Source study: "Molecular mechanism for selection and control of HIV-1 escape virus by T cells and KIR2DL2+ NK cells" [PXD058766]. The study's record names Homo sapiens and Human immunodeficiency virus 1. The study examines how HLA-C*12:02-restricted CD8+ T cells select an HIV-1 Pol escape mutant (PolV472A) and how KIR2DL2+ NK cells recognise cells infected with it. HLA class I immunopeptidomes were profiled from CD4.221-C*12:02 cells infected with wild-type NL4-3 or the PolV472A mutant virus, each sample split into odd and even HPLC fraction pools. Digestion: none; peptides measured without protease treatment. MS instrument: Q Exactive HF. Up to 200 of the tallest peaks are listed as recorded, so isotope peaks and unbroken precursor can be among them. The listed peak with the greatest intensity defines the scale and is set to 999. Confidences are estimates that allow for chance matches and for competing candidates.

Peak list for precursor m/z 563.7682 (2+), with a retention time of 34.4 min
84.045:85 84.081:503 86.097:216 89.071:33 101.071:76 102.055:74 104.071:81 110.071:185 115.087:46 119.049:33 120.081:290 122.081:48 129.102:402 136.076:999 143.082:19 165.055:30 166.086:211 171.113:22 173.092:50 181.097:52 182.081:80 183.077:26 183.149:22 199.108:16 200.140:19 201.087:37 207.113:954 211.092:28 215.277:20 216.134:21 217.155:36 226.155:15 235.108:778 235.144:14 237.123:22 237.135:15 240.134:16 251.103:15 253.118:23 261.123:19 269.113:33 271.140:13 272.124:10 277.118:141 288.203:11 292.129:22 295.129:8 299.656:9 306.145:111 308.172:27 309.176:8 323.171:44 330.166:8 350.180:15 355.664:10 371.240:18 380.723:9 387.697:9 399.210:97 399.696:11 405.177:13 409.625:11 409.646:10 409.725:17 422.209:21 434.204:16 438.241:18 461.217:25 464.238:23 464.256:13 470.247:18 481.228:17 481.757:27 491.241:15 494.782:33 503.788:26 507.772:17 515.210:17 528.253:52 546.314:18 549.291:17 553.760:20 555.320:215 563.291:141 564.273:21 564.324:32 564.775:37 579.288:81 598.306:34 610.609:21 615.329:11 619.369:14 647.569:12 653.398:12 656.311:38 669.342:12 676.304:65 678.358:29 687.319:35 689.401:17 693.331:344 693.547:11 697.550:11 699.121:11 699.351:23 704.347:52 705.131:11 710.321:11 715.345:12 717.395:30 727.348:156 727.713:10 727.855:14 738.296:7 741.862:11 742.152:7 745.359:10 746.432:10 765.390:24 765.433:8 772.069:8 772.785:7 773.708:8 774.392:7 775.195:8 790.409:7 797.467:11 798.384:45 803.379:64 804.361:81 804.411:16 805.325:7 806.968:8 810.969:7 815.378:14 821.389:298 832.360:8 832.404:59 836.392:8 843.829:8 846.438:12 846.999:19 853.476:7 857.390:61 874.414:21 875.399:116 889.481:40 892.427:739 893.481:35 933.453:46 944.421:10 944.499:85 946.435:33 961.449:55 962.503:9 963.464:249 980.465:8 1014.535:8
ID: YAAQNRQEF, probability 99%
PTMs: none
Formula: C49H71N15O16
Monoisotopic mass: 1125.5203 Da
Mass error: +1.4 ppm
Cleavages seen: 8 of 8
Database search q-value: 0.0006
Protein's organism: Homo sapiens
Measured neutral mass: 1125.522 Da
Matched peaks: imm E-H2O at 84.045, imm Q at 101.071, imm E at 102.055, AA-CO internal at 115.087, imm F at 120.081, imm Y at 136.076, AA internal at 143.082, y1 at 166.086, a2 at 207.113, b2 at 235.108, AAQ internal at 271.140, y2-H2O at 277.118, y2 at 295.129, b3 at 306.145, QNR internal at 399.210, y3-H2O at 405.177, b4 at 434.204, AQNR internal at 470.247, b8²⁺ at 481.228, NRQE internal at 528.253, y4 at 579.288, y5-NH3 at 676.304, b6-NH3 at 687.319, y5 at 693.331, b6 at 704.347, y6-H2O at 803.379, y6-NH3 at 804.361, a7 at 804.411, b7-NH3 at 815.378, y6 at 821.389, b7 at 832.404, y7-H2O at 874.414, y7-NH3 at 875.399, y7 at 892.427, a8 at 933.453, b8-NH3 at 944.421, y8-NH3 at 946.435, b8 at 961.449, y8 at 963.464